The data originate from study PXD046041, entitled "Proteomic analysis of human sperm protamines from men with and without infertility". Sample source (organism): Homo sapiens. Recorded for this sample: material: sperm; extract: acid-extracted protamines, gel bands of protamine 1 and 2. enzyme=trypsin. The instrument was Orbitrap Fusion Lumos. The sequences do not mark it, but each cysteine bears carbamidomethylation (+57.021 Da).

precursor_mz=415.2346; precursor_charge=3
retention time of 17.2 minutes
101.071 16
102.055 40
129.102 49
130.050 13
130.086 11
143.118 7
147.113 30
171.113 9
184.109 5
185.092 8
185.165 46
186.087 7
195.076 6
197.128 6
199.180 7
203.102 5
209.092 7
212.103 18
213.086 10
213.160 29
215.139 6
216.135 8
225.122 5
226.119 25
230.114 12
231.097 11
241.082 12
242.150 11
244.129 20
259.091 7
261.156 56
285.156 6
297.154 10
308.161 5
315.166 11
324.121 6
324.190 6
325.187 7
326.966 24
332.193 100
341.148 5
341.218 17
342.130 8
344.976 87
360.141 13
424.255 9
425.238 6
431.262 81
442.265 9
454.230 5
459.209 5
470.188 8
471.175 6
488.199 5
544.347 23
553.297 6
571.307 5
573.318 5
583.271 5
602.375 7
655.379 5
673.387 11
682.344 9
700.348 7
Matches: {"VLQTEELVANK": "99%"}
PTMs: none
Intensity explained: 73%
Cleavages seen: 9 of 10
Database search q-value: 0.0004
Measured neutral mass: 1242.682 Da
Specificity: one end was not made by the enzyme
Order taken from the database: V1-L2
Marked peaks:
101.071 16 <imm. Q>
102.055 40 <imm. E>
129.102 49 <y1-H2O>
130.050 13 <none>
130.086 11 <y1-NH3>
143.118 7 <internal VA-CO>
147.113 30 <y1>
171.113 9 <internal VA>
184.109 5 <none>
185.092 8 <none>
185.165 46 <a2>
186.087 7 <internal AN>
195.076 6 <none>
197.128 6 <none>
199.180 7 <none>
203.102 5 <internal TE-CO>
209.092 7 <none>
212.103 18 <internal QT-H2O>
213.086 10 <internal TE-H2O>
213.160 29 <b2>
215.139 6 <none>
216.135 8 <y4++>
225.122 5 <none>
226.119 25 <none>
230.114 12 <internal QT>
231.097 11 <internal TE>
241.082 12 <internal EE-H2O>
242.150 11 <internal LQ>
244.129 20 <y2-NH3>
259.091 7 <internal EE>
261.156 56 <y2>
285.156 6 <internal VAN>
297.154 10 <none>
308.161 5 <none>
315.166 11 <y3-NH3>
324.121 6 <none>
324.190 6 <b3-NH3>
325.187 7 <none>
326.966 24 <none>
332.193 100 <y3>
341.148 5 <none>
341.218 17 <b3>
342.130 8 <internal TEE-H2O>
344.976 87 <none>
360.141 13 <internal TEE>
424.255 9 <b4-H2O>
425.238 6 <b4-NH3>
431.262 81 <y4>
442.265 9 <b4>
454.230 5 <none>
459.209 5 <none>
470.188 8 <none>
471.175 6 <none>
488.199 5 <internal QTEE>
544.347 23 <y5>
553.297 6 <b5-H2O>
571.307 5 <b5>
573.318 5 <none>
583.271 5 <none>
602.375 7 <none>
655.379 5 <y6-H2O>
673.387 11 <y6>
682.344 9 <b6-H2O>
700.348 7 <b6>